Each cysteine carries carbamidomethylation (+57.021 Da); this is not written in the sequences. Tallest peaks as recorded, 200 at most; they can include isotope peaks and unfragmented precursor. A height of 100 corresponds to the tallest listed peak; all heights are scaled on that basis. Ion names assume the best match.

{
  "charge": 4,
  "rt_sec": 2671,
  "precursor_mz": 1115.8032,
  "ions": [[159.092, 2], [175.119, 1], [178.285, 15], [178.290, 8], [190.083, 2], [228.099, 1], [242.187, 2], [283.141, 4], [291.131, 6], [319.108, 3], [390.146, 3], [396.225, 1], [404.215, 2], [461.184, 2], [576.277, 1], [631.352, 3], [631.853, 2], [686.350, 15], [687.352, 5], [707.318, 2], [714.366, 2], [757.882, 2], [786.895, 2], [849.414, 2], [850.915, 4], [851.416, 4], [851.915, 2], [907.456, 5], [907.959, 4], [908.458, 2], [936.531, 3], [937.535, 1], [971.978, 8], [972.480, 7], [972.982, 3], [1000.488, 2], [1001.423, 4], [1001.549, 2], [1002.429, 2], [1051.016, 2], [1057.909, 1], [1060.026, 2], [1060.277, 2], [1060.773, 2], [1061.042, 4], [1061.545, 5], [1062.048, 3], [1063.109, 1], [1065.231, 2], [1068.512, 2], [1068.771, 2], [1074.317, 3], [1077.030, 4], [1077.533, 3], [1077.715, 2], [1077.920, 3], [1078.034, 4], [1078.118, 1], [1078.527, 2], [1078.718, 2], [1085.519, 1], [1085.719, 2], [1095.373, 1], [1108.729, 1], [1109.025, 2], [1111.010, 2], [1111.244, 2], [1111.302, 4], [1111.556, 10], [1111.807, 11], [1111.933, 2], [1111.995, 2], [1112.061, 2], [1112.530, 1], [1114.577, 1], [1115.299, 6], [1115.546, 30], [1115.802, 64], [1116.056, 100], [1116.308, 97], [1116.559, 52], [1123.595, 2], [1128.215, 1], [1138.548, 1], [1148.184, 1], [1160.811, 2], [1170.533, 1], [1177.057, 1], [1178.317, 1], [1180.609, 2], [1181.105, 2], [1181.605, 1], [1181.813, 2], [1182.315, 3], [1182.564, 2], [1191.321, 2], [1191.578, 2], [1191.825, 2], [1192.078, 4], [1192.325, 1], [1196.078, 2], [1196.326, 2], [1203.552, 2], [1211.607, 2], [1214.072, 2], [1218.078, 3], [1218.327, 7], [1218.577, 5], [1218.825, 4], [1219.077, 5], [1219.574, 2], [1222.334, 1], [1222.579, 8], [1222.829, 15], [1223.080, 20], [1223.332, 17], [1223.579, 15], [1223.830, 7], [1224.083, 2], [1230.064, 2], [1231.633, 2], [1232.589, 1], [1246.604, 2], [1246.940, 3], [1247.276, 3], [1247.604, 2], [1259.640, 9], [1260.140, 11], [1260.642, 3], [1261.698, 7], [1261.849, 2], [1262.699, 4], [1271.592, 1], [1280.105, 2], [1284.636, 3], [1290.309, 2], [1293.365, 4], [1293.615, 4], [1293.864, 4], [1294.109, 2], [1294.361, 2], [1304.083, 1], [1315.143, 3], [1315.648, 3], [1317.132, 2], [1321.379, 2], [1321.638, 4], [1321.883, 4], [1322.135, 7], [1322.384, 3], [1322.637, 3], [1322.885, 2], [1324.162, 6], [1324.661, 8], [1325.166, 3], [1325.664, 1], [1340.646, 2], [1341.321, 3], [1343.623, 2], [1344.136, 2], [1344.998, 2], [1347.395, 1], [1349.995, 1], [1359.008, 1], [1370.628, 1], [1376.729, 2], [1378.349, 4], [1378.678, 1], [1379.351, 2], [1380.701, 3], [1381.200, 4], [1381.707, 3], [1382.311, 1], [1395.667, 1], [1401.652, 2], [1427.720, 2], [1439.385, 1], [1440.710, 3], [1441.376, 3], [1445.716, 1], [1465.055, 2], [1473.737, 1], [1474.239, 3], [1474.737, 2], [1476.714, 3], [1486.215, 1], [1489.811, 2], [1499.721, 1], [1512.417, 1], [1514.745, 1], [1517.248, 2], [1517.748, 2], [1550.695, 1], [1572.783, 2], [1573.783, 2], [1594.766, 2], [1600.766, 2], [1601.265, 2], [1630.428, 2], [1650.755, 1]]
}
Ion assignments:
175.119: y1 +R
936.531: y8
1261.698: y11 +PLD
631.352: y11^2
1376.729: y12 +D
1489.811: y13 +I
1001.549: y17^2
1180.609: y20^2 +DQD
1259.640: y22^2 +GT
1324.162: y23^2 +E
1380.701: y24^2 +L
1473.737: y26^2 +GE
1517.248: y27^2 +S
1427.720: b12
714.366: b12^2
1514.745: b13 +S
757.882: b13^2
850.915: b15^2 +GE
907.456: b16^2 +L
971.978: b17^2 +E
1000.488: b18^2 +G
1051.016: b19^2 +T
1230.064: b22^2 +DQD
1343.623: b24^2 +VQ
1486.215: b26^2 +WV
1315.143: y23-18^2
1572.783: y28-18^2
1111.302: precursor-18^4
1111.556: precursor-17^4
1115.802: precursor^4
159.092: immonium W
631.853: y11^2 iso1
851.416: b15^2 iso1
851.915: b15^2 iso2
907.959: b16^2 iso1
908.458: b16^2 iso2
937.535: y8 iso1
972.480: b17^2 iso1
972.982: b17^2 iso2
1111.807: precursor-17^4 iso1
1112.061: precursor-17^4 iso2
1116.056: precursor^4 iso1
1116.308: precursor^4 iso2
1116.559: precursor^4 iso3
1181.105: y20^2 iso1
1181.605: y20^2 iso2
1260.140: y22^2 iso1
1260.642: y22^2 iso2
1262.699: y11 iso1
1315.648: y23-18^2 iso1
1324.661: y23^2 iso1
1325.166: y23^2 iso2
1325.664: y23^2 iso3
1344.136: b24^2 iso1
1381.200: y24^2 iso1
1381.707: y24^2 iso2
1474.239: y26^2 iso1
1474.737: y26^2 iso2
1517.748: y27^2 iso1
Top hit: KSYPQHTIITEESGELEGTDQDVQWVIDPLDGTTNFIKR
Probability: 0.90
Also possible: nothing close
Modified residues: none
Error: +0.4 ppm
Matched intensity: 53%
Bonds covered: 14 of 38
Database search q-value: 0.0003
Source protein: Nus factor SuhB (suhB, P0ADG6)
Organism: Escherichia coli

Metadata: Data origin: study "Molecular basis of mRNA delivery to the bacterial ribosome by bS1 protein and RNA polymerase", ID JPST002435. Sample species: Escherichia coli. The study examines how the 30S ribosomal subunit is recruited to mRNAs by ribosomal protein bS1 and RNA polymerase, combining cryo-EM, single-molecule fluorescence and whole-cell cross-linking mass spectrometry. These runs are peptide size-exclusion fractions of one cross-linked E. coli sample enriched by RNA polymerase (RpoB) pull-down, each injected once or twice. Sample conditions: fraction: peptide SEC fraction 5. Protein digestion was performed with trypsin. MS instrument: Orbitrap Fusion Lumos | fragmentation: HCD.